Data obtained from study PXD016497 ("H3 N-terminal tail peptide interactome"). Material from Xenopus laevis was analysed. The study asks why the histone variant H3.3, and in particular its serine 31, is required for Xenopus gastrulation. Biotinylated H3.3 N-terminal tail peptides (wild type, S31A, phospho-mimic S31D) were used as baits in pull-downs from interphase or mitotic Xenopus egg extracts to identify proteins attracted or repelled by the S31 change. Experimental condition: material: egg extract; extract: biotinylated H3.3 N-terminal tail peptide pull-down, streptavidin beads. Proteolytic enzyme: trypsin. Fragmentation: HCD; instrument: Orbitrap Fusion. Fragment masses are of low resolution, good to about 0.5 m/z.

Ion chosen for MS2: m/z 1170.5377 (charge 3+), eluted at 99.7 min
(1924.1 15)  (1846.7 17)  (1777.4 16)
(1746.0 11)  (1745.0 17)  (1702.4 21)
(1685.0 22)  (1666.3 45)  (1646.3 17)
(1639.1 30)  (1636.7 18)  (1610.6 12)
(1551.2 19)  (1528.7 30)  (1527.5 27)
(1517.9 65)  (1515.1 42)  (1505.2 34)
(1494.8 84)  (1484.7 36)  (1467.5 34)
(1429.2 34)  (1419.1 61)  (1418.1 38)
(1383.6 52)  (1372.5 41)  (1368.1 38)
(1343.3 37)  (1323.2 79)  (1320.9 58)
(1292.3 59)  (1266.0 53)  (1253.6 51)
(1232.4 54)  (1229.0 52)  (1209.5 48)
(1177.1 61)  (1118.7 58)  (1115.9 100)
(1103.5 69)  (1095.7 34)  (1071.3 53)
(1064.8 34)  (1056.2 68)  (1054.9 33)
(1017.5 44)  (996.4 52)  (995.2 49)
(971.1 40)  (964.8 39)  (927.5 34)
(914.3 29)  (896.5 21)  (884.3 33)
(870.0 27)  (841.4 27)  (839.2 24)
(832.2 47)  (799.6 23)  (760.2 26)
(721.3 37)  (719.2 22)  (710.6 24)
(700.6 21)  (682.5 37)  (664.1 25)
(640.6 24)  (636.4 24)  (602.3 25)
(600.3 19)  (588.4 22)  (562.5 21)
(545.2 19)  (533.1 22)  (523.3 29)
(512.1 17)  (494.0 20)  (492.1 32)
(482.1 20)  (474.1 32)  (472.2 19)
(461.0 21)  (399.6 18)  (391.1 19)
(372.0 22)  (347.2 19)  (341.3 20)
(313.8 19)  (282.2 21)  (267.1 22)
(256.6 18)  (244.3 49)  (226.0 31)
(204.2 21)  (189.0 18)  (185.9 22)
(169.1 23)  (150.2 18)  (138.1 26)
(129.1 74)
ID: GAMSVSLVADQNPFTQAALNSDDCFVLDHGSDGK
Confidence: highly likely
Mods: none
Calculated monoisotopic mass: 3508.5875 Da
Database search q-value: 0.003
Residues whose order the peaks leave open: G1-S4, V5-S6, L7-V8, A9-T15, Q16-N20, S21-D23, C24-F25, V26-D28, H29-D32, G33-K34
Assigned peaks: 204.2 y2+ | 600.3 y6+ | 927.5 y9+ | 1177.1 y11+ | 1494.8 y14+ | 996.4 y19++ | 1383.6 y26++ | 347.2 b4+ | 533.1 b6+ | 267.1 b6++ | 185.9 y2-H2O+ | 1209.5 b24-H2O++ | 129.1 b2+ or y1-H2O+ | 1292.3 b25++ or y12+